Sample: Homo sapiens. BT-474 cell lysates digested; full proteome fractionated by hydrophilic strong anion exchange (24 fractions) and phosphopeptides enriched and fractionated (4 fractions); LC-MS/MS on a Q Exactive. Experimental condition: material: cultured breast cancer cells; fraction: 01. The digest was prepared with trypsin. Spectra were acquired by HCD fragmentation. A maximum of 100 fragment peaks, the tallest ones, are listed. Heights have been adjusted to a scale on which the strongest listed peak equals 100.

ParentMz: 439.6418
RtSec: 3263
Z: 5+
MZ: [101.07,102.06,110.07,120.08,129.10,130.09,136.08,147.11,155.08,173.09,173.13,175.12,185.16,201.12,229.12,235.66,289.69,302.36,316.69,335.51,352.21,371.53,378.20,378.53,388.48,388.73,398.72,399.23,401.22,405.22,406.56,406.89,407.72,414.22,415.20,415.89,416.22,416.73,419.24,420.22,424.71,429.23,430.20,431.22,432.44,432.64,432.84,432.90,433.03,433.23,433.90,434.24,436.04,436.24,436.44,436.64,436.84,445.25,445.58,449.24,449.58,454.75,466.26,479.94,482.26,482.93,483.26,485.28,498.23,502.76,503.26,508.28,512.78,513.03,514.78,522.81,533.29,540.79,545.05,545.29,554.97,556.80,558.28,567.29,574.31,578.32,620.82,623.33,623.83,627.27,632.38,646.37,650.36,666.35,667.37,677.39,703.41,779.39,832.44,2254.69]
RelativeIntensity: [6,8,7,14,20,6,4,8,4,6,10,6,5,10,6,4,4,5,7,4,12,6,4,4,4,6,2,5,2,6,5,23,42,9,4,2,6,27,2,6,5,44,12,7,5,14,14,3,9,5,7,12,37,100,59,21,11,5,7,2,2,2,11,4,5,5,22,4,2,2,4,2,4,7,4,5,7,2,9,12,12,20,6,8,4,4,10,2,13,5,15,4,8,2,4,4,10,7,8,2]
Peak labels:
147.11  y1+
632.38  y5+
316.69  y5++
703.41  y6+
352.21  y6++
832.44  y7+
416.73  y7++
466.26  y8++
522.81  y9++
479.94  y12+++
646.37  y16+++
129.10  y1-H2O+
130.09  y1-NH3+
407.72  y7-H2O++
578.32  y10-NH3++
627.27  b5-NH3+
502.76  b8-H2O++
503.26  b8-NH3++
567.29  b9-NH3++
623.33  b10-H2O++
623.83  b10-NH3++
101.07  a1+
436.04  p-H2O^5
436.24  p-NH3^5
102.06  imm(E)
110.07  imm(H)
436.44  p-NH3^5 isotope
436.64  p-NH3^5 2nd isotope
436.84  p-NH3^5 3rd isotope
Suggested sequence: QEKEELHKQLVEASERLK
Confidence: probable
Chemical formula: C94H160N28O32; Precursor mass error: -1.2 ppm; Bonds covered: 8 of 17; From protein: Serine/threonine-protein kinase MRCK beta (CDC42BPB, Q9Y5S2); Protein's organism: Homo sapiens; Observed mass: 2193.173 Da